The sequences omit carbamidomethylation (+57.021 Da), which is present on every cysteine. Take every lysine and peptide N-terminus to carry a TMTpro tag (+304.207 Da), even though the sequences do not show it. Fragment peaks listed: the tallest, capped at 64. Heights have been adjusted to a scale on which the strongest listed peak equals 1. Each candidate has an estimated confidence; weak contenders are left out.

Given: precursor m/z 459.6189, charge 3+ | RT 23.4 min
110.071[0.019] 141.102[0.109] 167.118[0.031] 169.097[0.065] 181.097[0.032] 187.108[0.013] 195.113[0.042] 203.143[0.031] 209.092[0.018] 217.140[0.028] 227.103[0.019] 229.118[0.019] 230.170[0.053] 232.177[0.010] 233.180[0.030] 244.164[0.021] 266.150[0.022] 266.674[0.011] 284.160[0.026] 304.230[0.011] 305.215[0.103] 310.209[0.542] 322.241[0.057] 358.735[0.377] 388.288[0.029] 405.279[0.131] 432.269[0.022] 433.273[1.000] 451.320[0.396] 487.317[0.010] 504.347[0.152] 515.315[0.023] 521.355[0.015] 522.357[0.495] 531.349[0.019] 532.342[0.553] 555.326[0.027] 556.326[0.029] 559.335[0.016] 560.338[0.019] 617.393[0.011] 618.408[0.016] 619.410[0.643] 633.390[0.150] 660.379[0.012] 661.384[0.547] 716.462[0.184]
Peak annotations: 451.320 is y1, 522.357 is y2, 619.410 is y3, 310.209 is y3(2+), 716.462 is y4, 358.735 is y4(2+), 433.273 is b1, 532.342 is b2, 661.384 is b3, 515.315 is b2-NH3, 405.279 is a1, 504.347 is a2, 633.390 is a3, 141.102 is int(PA-CO), 167.118 is int(PP-CO), 169.097 is int(PA), 195.113 is int(PP), 209.092 is int(EP-H2O), 227.103 is int(EP), 229.118 is int(VE), 266.150 is int(PPA), 305.215 is intact tag
Leading candidate: QVEPPAK
Match probability: 0.99
Chemical formula: C50[13C]14H107N11[15N]4O17 | Calculated monoisotopic mass: 1375.8320 Da | Explained intensity: 91% | Bond coverage: 6 of 6 | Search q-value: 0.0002 | Organism: Homo sapiens | Stretches of unproven order: none

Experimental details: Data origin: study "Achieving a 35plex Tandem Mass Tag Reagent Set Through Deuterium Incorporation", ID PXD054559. Taxonomy: Homo sapiens. The sample: material: cells. The peptides come from proteins digested with trypsin. Precursors were fragmented using HCD.